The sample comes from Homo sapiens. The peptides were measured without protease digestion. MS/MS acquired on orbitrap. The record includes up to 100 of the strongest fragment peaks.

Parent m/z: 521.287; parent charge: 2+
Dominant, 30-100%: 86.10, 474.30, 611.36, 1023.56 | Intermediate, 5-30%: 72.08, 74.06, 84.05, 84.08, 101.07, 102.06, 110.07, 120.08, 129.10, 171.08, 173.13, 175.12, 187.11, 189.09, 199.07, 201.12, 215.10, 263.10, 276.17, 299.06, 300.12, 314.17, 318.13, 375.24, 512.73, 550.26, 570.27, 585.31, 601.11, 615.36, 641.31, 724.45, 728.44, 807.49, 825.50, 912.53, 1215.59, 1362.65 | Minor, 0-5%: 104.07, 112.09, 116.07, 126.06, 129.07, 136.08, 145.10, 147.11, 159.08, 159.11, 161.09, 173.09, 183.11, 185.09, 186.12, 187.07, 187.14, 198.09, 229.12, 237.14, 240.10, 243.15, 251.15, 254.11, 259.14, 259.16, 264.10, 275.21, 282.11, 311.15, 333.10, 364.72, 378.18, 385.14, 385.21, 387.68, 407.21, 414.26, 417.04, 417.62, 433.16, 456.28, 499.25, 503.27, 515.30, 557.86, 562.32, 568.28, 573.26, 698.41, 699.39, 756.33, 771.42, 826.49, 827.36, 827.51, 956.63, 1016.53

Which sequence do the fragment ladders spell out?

The precursor's neutral mass is 1040.559 Da, given m/z 521.287 and charge 2+.

Take water plus a proton (19.018) as the start and read the y series from the C-terminus:
y1 175.12: +156.10 = R
y2 276.17: +101.05 = T
y3 375.24: +99.07 = V
y4 474.30: +99.06 = V
y5 611.36: +137.06 = H
y6 724.45: +113.09 = L/I
y7 825.50: +101.05 = T
y8 912.53: +87.03 = S
Going from the last y ion to the whole peptide (MH+): 129.04 = E

b series (read from the N-terminus; start 1.007, a proton):
b 318.13: +317.12 = a gap (could be M + W, in either order)
b 568.28: +250.15 = a gap (could be H + L/I, in either order)

The spectrum is assigned to ESTIHVVTR, calculated mass 1040.561 Da. The masses do not tell L from I, so that choice is not read from the ladders.

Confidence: 0.99
Assigned peaks:
mz,ion
611.36,y5
474.30,y4
86.10,imm. L/I
110.07,imm. H
375.24,y3
175.12,y1
173.13,int(VT-CO)
825.50,y7
724.45,y6
300.12,b3-H2O
912.53,y8
74.06,imm. T
72.08,imm. V
201.12,int(VT)
199.07,b2-H2O
550.26,b5-H2O
276.17,y2
84.05,imm. E-H2O
102.06,a1
807.49,y7-H2O
318.13,b3
189.09,a2
568.28,b5
183.11,int(VT-H2O)
237.14,int(HV)
112.09,imm. R-NH3
259.14,y2-NH3
251.15,int(IH)
Looks chimeric with: DVVITKPNR (2+, m/z 521.31): b2 215.10, b3 314.17, y5 615.36, y6 728.44, y7 827.51